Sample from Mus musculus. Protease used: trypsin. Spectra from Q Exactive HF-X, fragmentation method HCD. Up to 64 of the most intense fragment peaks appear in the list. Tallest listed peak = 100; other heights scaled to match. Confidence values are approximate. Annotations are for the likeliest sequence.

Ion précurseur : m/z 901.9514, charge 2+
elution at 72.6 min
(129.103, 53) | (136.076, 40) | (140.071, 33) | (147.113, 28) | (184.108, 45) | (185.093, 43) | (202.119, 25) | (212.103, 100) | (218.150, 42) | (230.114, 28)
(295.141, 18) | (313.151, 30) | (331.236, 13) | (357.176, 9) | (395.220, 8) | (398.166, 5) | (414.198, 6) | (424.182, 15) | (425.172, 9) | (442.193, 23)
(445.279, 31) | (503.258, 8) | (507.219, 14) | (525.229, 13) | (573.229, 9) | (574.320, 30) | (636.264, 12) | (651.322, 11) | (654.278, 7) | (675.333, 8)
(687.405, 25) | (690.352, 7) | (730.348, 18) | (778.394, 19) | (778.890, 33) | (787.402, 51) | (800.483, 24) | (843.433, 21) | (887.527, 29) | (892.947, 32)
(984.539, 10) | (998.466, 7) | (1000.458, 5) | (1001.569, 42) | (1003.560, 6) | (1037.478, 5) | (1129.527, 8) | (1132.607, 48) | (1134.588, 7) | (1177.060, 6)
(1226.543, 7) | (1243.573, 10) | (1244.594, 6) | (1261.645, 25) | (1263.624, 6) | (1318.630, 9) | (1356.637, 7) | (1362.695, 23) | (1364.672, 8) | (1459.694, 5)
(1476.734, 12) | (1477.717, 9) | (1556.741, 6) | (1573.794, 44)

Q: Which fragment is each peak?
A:
| m/z | ion |
|---|---|
| 212.103 | b2-H2O |
| 129.103 | y1-H2O |
| 787.402 | y14++ |
| 1132.607 | y10 |
| 1573.794 | y14 |
| 1001.569 | y9 |
| 218.150 | y2 |
| 778.890 | y14-NH3++ |
| 892.947 | p-H2O++ |
| 445.279 | y4 |
| 313.151 | int TPN |
| 574.320 | y5 |
| 887.527 | y8 |
| 147.113 | y1 |
| 230.114 | b2 |
| 687.405 | y6 |
| 202.119 | a2 |
| 1261.645 | y11 |
| 800.483 | y7 |
| 1362.695 | y12 |
| 442.193 | int PNTE |
| 778.394 | y14-H2O++ |
| 295.141 | int TPN-H2O |
| 424.182 | b4-NH3 |
| 525.229 | b5-NH3 |
| 331.236 | y3 |
| 1476.734 | y13 |
| 984.539 | y9-NH3 |
| 357.176 | int LEN |
| 654.278 | b6-NH3 |
| 414.198 | int TPNT |

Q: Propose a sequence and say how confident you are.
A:
1) QTPNTEMNSLLENIAK (near certain, 99%)

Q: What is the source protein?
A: Mediator of RNA polymerase II transcription subunit 12 (Med12, A2AGH6), residues 1370 to 1385.

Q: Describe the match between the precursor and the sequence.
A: m/z calculated: 901.9513. Resulting error: +0.1 ppm.

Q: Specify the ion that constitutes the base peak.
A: You are looking at b2-H2O at m/z 212.103, which corresponds to the first 2 residues (QT), charge 1+ after loss of water.

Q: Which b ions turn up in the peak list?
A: b2.